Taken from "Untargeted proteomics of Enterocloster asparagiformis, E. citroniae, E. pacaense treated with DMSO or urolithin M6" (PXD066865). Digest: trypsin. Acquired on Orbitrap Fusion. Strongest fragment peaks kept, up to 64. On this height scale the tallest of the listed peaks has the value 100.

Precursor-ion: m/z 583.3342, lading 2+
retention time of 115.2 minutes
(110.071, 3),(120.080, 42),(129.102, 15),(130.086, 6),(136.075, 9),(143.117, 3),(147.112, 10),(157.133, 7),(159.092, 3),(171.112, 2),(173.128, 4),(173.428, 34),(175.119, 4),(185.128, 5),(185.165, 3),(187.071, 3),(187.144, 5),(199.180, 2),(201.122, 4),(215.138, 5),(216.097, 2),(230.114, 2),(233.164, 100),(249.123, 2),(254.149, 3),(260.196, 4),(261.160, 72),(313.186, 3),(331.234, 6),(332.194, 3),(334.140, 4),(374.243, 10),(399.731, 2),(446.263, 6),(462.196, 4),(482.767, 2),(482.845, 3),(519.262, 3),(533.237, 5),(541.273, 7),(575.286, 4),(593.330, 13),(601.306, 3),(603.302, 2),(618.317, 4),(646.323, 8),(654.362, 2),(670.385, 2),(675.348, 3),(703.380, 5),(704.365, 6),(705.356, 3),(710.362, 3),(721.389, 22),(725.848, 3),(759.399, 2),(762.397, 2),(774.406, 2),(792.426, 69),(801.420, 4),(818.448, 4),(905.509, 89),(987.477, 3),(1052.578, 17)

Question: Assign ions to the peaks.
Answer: [(147.11, "y1 +K"), (260.20, "y2 +I"), (331.23, "y3 +A"), (446.26, "y4 +D"), (593.33, "y5 +F"), (721.39, "y6 +Q"), (792.43, "y7 +A"), (905.51, "y8 +L"), (1052.58, "y9 +F"), (261.16, "b2 +IF"), (374.24, "b3 +L"), (129.10, "y1-18"), (130.09, "y1-17"), (704.37, "y6-17"), (703.38, "b6-17"), (233.16, "a2"), (157.13, "int(LA-28)"), (185.13, "int(LA)"), (187.07, "int(DA)"), (313.19, "int(LAQ)"), (332.19, "int(FLA)"), (334.14, "int(FDA)"), (462.20, "int(AQFD)"), (120.08, "F immonium")]

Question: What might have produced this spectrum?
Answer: IFLAQFDAIK
Confidence: near certain, 99%
Other candidates: none